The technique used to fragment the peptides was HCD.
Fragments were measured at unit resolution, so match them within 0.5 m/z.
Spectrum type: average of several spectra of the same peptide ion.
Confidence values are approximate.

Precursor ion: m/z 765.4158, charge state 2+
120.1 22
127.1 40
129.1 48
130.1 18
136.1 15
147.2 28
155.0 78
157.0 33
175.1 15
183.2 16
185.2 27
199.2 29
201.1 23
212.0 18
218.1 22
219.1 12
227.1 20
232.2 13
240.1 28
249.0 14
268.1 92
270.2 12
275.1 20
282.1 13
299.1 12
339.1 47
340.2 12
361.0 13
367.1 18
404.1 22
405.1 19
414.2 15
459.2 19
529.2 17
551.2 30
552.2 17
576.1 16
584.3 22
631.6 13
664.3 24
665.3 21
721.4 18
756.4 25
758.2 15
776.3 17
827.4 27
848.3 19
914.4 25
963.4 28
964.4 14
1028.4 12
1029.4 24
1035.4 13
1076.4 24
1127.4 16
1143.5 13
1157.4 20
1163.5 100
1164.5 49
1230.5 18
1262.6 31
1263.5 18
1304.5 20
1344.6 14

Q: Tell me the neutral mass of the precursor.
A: M = (m/z − 1.00728) × 2 = 1528.817 Da.

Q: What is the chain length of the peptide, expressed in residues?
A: Peptide length = 14 residues.

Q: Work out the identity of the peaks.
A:
mz,ion
147.2,y1
275.1,y2
459.2,y4
848.3,y7
963.4,y8
1076.4,y9
1163.5,y10
1262.6,y11
155.0,b2
268.1,b3
367.1,b4
664.3,b7-18
127.1,a2
240.1,a3
339.1,a4
914.4,a9
129.1,y1-18 or y2-18^2
756.4,precursor-18^2
964.4,y8 isotope
1164.5,y10 isotope
1263.5,y11 isotope

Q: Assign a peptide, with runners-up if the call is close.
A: GPLVSIDEMEAIKK, probability 99%

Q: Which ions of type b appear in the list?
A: b2, b3 and b4.

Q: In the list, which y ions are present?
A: y1, y2, y4, y7, y8, y9, y10 and y11.